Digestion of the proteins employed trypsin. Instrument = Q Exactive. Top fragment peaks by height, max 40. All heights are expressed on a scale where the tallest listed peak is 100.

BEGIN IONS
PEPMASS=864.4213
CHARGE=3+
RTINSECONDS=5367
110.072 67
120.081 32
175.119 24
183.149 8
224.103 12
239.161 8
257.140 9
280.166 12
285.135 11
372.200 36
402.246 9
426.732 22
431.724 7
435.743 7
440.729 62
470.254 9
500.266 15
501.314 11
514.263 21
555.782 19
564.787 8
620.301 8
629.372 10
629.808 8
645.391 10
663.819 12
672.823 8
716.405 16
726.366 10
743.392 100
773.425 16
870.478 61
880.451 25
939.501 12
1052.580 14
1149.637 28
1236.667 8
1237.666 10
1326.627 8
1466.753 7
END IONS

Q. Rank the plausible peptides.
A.
- [iTRAQ4plex]-RGAQADHFTESPLS[Phospho]PGSQVQVR (confidence 99%)

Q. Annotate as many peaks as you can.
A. imm. H at 110.072, imm. F at 120.081, y1 at 175.119, HF-CO internal at 257.140, HF internal at 285.135, b6^2 at 372.200, y3 at 402.246, b7-H2O^2 at 431.724, y8^2 at 435.743, b7^2 at 440.729, y9-H3PO4^2 at 470.254, y4 at 501.314, b8^2 at 514.263, b9-H2O^2 at 555.782, b9^2 at 564.787, b10-H2O^2 at 620.301, y5 at 629.372, b11-H2O^2 at 663.819, b11^2 at 672.823, y6 at 716.405, b6-NH3 at 726.366, b6 at 743.392, y7 at 773.425, y8 at 870.478, b7 at 880.451, y9-H3PO4 at 939.501, y10-H3PO4 at 1052.580, y11-H3PO4 at 1149.637, y12-H3PO4 at 1236.667, y12-H3PO4+i at 1237.666, b11-H2O at 1326.627, y14-H3PO4 at 1466.753

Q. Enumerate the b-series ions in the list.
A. b6, b7, b8, b9 and b11.

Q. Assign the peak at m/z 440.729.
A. For m/z 440.729, the assignment is b7^2: the first 7 residues (RGAQADH), charge 2+.

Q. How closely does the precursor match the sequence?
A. The calculated value is m/z 864.4210, and the resulting error is +0.4 ppm.

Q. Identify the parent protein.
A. Alanyl-tRNA editing protein Aarsd1 (Aarsd1, Q3THG9), residues 75 to 96 (shared; other genes: 1).